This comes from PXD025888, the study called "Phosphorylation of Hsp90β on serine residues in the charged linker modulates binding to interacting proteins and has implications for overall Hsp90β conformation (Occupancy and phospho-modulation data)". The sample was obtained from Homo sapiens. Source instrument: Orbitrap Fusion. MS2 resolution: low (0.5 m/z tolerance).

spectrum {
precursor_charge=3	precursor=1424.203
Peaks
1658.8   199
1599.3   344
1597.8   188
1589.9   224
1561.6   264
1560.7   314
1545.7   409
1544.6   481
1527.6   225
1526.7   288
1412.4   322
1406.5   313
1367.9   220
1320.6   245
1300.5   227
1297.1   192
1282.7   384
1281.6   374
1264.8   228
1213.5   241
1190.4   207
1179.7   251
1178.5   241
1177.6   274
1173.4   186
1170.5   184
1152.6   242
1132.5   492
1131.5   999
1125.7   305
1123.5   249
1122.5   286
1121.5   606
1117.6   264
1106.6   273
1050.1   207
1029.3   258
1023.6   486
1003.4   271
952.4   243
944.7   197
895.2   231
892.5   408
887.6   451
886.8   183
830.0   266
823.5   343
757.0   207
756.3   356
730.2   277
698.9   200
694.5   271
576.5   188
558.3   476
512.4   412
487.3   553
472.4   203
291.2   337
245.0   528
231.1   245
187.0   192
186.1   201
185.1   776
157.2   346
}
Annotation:
y(2) +K[+8.0142]K[+8.0142] 291.2
y(4) +PV 487.3
y(5) +A 558.3
y(6) +K[+8.0142] 694.5
y(7) +E 823.5
y(8) +E 952.4
y(9) +A 1023.6
y(9)²⁺ 512.4
y(10) +E 1152.6
y(11) +E 1281.6
y(12)²⁺ +D 698.9
y(13)²⁺ +D 756.3
y(14) +F 1658.8
y(14)²⁺ 830.0
y(15)²⁺ +D 887.6
y(19)²⁺ 1117.6
y(22)²⁺ +DED 1297.1
y(24)²⁺ +DD 1412.4
b(2) +LA 185.1
b(7) 730.2
b(11) 1190.4
a(2) 157.2
Suggested sequence: LAADEDDDDDDEEDDDEDDDDDDFDDEEAEEK[+8.0142]APVK[+8.0142]K[+8.0142]
Reliability: 0.99
Mods: a heavy SILAC label on K32, a heavy SILAC label on K36 and a heavy SILAC label on K37 | Molecular formula: C149[13C]18H240N34[15N]6O90 | Theoretical neutral mass: 4269.5859 Da | Cleavages seen: 19 of 36 | From protein: Nucleophosmin (NPM1, P06748) | Position in protein: 158-194